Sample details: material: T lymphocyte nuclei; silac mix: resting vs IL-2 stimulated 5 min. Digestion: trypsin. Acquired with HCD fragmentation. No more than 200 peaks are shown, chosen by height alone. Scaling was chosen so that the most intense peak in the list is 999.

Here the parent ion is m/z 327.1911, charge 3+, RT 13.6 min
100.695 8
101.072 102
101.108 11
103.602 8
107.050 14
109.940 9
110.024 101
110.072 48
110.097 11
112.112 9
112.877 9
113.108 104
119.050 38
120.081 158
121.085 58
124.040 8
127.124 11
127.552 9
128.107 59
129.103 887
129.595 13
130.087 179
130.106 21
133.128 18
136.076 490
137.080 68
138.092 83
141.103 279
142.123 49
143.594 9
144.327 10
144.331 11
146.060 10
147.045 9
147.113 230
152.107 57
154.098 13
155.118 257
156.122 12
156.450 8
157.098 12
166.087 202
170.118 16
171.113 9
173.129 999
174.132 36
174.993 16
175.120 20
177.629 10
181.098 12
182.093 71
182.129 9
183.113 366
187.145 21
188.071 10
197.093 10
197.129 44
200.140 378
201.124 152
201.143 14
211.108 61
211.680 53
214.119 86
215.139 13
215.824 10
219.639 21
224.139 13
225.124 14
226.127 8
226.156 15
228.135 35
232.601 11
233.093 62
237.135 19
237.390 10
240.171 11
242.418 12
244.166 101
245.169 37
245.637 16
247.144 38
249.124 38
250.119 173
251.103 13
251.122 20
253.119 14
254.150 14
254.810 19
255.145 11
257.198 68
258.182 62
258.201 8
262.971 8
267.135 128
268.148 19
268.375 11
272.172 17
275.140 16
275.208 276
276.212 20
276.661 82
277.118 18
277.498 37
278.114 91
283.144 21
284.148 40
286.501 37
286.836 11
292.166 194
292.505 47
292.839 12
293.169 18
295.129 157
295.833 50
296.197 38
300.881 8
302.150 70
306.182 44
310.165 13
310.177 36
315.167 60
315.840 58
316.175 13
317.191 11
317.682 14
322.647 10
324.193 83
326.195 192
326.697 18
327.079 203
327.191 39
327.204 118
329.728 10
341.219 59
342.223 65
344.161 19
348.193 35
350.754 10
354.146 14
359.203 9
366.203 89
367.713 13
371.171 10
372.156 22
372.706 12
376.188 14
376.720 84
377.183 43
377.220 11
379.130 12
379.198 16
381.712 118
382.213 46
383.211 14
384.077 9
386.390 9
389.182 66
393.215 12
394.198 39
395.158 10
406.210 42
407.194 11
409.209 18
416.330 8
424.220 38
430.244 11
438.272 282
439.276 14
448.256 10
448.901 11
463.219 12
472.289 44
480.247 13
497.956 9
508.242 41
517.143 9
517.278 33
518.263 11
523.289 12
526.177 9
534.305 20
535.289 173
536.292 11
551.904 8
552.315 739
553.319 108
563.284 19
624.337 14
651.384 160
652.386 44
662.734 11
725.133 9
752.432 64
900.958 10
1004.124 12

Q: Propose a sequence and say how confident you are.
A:
  NLTVNYKK, probability 99%

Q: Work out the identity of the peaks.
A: Imm-K = 101.108, y1-H2O = 129.103, y2-NH3^2+ = 129.595, y1-NH3 = 130.087, y1-H2O 13C = 130.106, Imm-Y = 136.076, Imm-Y 13C = 137.080, y1 = 147.113, a2 = 200.140, a2 13C = 201.143, b2-NH3 = 211.108, y3^2+ = 219.639, b2 = 228.135, y2-H2O = 257.198, y2-NH3 = 258.182, y2-H2O 13C = 258.201, y4-NH3^2+ = 268.148, y2 = 275.208, y2 13C = 276.212, y4^2+ = 276.661, internal TVN = 315.167, y5-NH3^2+ = 317.682, p^3+ = 327.191, y6-H2O^2+ = 367.713, y6^2+ = 376.720, internal VNY = 377.183, y6^2+ 13C = 377.220, internal NYK = 406.210, y3 = 438.272, y3 13C = 439.276, y4-H2O = 534.305, y4-NH3 = 535.289, y4-NH3 13C = 536.292, y4 = 552.315, y4 13C = 553.319, y5 = 651.384, y5 13C = 652.386, y6 = 752.432